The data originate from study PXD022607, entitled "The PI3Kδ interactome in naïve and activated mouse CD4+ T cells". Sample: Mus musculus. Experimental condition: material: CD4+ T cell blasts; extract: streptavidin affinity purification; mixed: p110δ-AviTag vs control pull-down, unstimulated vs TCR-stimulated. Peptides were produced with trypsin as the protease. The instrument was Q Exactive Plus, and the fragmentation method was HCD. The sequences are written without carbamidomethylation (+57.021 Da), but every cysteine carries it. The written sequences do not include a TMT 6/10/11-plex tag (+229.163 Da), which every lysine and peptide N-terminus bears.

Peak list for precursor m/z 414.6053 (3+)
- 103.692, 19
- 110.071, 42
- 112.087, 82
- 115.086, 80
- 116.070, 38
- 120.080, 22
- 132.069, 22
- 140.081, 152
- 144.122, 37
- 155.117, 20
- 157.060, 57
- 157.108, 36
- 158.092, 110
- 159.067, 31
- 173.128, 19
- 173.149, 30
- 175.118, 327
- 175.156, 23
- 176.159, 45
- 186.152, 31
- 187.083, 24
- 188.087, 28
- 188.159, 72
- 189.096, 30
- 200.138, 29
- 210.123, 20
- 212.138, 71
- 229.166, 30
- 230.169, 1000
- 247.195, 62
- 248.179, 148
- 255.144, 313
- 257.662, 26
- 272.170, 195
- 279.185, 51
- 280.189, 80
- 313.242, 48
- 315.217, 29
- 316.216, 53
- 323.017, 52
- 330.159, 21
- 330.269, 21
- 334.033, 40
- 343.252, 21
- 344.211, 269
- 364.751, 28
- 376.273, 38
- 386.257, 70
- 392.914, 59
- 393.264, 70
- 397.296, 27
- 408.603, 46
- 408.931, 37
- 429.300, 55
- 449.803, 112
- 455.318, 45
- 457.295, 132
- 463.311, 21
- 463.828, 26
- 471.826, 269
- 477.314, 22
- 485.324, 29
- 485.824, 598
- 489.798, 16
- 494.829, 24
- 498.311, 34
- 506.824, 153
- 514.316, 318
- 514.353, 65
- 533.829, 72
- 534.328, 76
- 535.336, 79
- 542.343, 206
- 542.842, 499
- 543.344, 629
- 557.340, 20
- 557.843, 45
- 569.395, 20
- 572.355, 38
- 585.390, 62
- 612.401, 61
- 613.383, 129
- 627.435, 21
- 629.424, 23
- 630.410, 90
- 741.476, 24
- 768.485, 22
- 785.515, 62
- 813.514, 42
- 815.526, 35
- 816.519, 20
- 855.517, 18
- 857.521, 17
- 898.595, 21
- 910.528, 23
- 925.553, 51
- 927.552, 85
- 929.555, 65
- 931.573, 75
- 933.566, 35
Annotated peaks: y1 (175.118) | y2 (272.170) | y3 (629.424) | y3++ (315.217) | y4++ (364.751) | y5 (785.515) | y5++ (393.264) | y6 (898.595) | y6++ (449.803) | b1 (344.211) | b2 (457.295) | b3 (514.316) | b4 (613.383) | b5++ (485.824) | y1-H2O (157.108) | y1-NH3 (158.092) | y2-NH3 (255.144) | y3-NH3 (612.401) | y5-NH3 (768.485) | b5-NH3++ (477.314) | a1 (316.216) | a2 (429.300) | a4 (585.390) | p-H2O+++ (408.603) | p-NH3+++ (408.931) | int. GVK (514.353) | int. LGVK (627.435) | immonium R-NH3 (112.087) | tag ion (230.169)
Proposed peptide: NLGVKPR
Assignment confidence: very high
Could also be: none
Modified residues: only the fixed ones | Chemical formula: C50[13C]8H102N14[15N]2O13 | Mass error: -6.5 ppm | Bonds covered: 6 of 6 | From protein: Alpha-mannosidase 2 (Man2a1, P27046) | Residues: 276-282 | Taxon: Mus musculus | Measured neutral mass: 1240.794 Da